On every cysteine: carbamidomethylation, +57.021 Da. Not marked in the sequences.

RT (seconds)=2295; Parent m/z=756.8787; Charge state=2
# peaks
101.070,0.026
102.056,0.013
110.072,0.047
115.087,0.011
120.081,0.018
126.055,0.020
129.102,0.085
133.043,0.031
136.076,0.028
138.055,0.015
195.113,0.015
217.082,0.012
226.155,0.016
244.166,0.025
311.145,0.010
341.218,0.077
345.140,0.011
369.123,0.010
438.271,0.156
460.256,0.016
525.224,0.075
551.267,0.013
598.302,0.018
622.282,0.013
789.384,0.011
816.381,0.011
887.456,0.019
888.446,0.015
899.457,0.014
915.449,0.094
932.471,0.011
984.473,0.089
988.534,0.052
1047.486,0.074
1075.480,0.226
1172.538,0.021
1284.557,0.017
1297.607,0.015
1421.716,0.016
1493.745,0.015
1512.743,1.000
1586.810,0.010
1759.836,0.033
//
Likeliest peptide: [Gln->pyro-Glu]-QPCRPPPVCPPPK - 99%
Precursor mass error: +3.4 ppm
Intensity explained: 82%
Bond coverage: 8 of 12
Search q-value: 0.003
Protein match: Small proline-rich protein 2A1 (Sprr2a1, Q9CQK8)
Taxon: Mus musculus
Measured neutral mass: 1511.743 Da
Stretches of unproven order: Q1-C3, P12-K13
Fragment assignments:
- 101.070: Imm-Q
- 129.102: y1-H2O
- 133.043: Imm-C(cam)
- 226.155: y2-H2O
- 244.166: y2
- 341.218: y3
- 369.123: b3
- 438.271: y4
- 525.224: b4
- 551.267: internal PPPVC
- 598.302: y5
- 622.282: b5
- 816.381: b7
- 887.456: a8
- 915.449: b8
- 988.534: y9
- 1047.486: a9
- 1075.480: b9
- 1172.538: b10
- 1512.743: prec

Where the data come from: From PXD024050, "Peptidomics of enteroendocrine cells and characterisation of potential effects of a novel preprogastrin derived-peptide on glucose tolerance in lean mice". Sample from Mus musculus. Note that the peptides were measured with no protease digestion. Acquisition was done on Q Exactive.